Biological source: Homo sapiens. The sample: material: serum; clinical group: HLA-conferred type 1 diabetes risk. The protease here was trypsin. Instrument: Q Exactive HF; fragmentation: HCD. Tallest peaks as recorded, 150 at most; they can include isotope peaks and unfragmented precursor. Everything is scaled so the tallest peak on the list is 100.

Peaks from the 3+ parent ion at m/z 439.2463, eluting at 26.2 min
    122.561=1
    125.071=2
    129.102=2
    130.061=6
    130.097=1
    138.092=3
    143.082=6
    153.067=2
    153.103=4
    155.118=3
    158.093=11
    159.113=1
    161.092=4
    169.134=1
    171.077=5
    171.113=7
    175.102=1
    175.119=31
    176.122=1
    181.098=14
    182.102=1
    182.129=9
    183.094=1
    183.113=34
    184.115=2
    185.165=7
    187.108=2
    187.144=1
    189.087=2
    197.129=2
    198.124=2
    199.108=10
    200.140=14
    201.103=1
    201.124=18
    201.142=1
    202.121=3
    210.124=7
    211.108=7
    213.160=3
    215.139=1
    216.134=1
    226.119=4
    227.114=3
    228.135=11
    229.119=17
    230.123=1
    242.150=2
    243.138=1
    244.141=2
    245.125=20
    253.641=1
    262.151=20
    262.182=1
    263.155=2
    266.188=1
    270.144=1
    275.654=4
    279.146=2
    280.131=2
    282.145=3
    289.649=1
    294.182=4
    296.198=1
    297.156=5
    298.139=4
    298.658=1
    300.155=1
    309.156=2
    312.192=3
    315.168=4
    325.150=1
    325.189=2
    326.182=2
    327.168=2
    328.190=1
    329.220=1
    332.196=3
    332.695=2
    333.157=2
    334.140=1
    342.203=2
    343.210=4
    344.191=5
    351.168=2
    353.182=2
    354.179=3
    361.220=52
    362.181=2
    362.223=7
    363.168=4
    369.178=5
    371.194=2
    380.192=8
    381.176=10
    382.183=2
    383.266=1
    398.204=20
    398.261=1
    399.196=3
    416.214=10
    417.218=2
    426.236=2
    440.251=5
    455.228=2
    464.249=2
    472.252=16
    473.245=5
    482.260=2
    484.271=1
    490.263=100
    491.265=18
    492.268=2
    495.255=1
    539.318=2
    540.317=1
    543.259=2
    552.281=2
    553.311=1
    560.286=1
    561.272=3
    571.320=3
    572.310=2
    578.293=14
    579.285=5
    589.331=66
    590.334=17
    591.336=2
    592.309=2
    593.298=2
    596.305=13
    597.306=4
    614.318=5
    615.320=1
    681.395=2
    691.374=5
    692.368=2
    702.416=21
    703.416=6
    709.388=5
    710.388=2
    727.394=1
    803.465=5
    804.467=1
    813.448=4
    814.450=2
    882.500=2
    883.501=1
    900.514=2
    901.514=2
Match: QVSTPTLVEVSR
Estimated confidence: 99%
Calculated monoisotopic mass: 1314.7143 Da
Share of listed intensity explained: 73%
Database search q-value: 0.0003
Neutral mass: 1314.717 Da
Termini: one end was not made by the enzyme
Stretches of unproven order: Q1-V2
Fragment assignments:
| m/z | ion |
|---|---|
| 175.12 | y1 |
| 262.15 | y2 |
| 361.22 | y3 |
| 490.26 | y4 |
| 589.33 | y5 |
| 702.42 | y6 |
| 803.47 | y7 |
| 900.51 | y8 |
| 228.14 | b2 |
| 315.17 | b3 |
| 416.21 | b4 |
| 614.32 | b6 |
| 727.39 | b7 |
| 158.09 | y1-NH3 |
| 244.14 | y2-H2O |
| 245.13 | y2-NH3 |
| 343.21 | y3-H2O |
| 344.19 | y3-NH3 |
| 472.25 | y4-H2O |
| 571.32 | y5-H2O |
| 572.31 | y5-NH3 |
| 882.50 | y8-H2O |
| 210.12 | b2-H2O |
| 211.11 | b2-NH3 |
| 297.16 | b3-H2O |
| 298.14 | b3-NH3 |
| 398.20 | b4-H2O |
| 495.26 | b5-H2O |
| 596.31 | b6-H2O |
| 709.39 | b7-H2O |
| 200.14 | a2 |
| 159.11 | internal-VS-CO |
| 161.09 | internal-ST-CO |
| 171.08 | internal-ST-H2O |
| 171.11 | internal-TP-CO |
| 181.10 | internal-TP-H2O |
| 185.17 | internal-LV-CO |
| 187.11 | internal-VS |
| 187.14 | internal-TL-CO |
| 189.09 | internal-ST |
| 197.13 | internal-TL-H2O |
| 199.11 | internal-TP |
| 201.12 | internal-VE-CO |
| 213.16 | internal-LV |
| 215.14 | internal-TL |
| 229.12 | internal-VE |
| 282.15 | internal-TPT-H2O |
| 294.18 | internal-PTL-H2O |
| 300.16 | internal-TPT |
| 312.19 | internal-PTL |
| 328.19 | internal-VEV |
| 342.20 | internal-LVE |
| 176.12 | y1 iso1 |
| 182.10 | internal-TP-H2O iso1 |
| 201.14 | a2 iso1 |
| 230.12 | internal-VE iso1 |
| 263.16 | y2 iso1 |
| 362.22 | y3 iso1 |
| 417.22 | b4 iso1 |
| 491.27 | y4 iso1 |
| 492.27 | y4 iso2 |
| 590.33 | y5 iso1 |
| 591.34 | y5 iso2 |
| 597.31 | b6-H2O iso1 |
| 615.32 | b6 iso1 |
| 703.42 | y6 iso1 |
| 710.39 | b7-H2O iso1 |
| 804.47 | y7 iso1 |
| 883.50 | y8-H2O iso1 |
| 901.51 | y8 iso1 |